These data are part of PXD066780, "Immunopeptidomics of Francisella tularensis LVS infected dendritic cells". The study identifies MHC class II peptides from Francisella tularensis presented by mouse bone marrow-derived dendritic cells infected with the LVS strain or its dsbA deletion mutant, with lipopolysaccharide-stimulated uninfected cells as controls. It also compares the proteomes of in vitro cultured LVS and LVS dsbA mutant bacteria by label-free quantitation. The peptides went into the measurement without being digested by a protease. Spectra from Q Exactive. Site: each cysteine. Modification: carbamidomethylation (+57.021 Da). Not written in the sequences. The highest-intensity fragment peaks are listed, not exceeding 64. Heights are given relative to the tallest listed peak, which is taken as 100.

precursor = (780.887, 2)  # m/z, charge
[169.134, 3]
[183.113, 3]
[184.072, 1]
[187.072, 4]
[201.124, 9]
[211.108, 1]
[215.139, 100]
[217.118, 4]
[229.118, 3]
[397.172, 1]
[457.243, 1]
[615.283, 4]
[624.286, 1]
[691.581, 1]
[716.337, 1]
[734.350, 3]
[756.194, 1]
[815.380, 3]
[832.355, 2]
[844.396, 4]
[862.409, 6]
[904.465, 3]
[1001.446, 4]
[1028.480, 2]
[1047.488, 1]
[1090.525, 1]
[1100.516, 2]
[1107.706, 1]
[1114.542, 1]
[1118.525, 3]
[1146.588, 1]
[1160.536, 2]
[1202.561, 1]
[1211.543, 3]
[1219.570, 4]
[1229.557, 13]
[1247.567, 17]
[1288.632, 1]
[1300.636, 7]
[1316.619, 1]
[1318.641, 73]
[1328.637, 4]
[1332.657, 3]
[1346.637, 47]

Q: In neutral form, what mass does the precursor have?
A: Using (m/z − 1.00728) × 2, the mass is 1559.759 Da.

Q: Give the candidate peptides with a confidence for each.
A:
#1 EVGEYRQPSGGSVPV | very high

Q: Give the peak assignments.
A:
187.072: internal GE
201.124: a2
211.108: b2-H2O
215.139: y2
229.118: b2
397.172: b4-H2O
615.283: b12-H2O(2+)
624.286: b12(2+)
716.337: b6-H2O
734.350: b6
844.396: b7-H2O
862.409: b7
1028.480: b9-H2O
1146.588: y11
1160.536: b11
1219.570: a12
1229.557: b12-H2O
1247.567: b12
1318.641: a13
1328.637: b13-H2O
1332.657: y13
1346.637: b13

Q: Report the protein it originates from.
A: Low affinity immunoglobulin gamma Fc region receptor II (Fcgr2, P08101, Mus musculus), residues 260 to 274; number of other genes with the same peptide: 1.

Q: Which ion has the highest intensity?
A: The ion at m/z 215.139 is y2, corresponding to the last 2 residues (PV), charge 1+.

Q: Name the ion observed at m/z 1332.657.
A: The peak at m/z 1332.657 is assigned to y13, which represents the last 13 residues (GEYRQPSGGSVPV), charge 1+.